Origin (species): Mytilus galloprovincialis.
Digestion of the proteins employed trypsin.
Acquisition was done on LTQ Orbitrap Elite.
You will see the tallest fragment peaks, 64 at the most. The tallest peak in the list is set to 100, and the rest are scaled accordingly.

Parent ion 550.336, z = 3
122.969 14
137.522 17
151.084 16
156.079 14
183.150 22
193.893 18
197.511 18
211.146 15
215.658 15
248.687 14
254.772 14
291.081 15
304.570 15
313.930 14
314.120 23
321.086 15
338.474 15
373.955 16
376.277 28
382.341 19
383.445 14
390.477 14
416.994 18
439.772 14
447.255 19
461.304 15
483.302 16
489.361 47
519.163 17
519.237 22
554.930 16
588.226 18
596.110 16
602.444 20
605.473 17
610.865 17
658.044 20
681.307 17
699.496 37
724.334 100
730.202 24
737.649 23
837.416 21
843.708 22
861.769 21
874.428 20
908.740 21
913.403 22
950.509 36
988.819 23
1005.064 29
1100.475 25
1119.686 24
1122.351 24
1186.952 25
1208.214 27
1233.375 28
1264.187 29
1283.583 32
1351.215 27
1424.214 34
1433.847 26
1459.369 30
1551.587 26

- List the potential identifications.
  [+229.1629]-YSEDLLPLLK[+229.1629] (confidence 0.99)

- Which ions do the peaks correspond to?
  376.277 y1, 489.361 y2, 602.444 y3, 699.496 y4, 724.334 b4, 837.416 b5, 950.509 b6

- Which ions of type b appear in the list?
  b4, b5 and b6.

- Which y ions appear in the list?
  y1, y2, y3 and y4.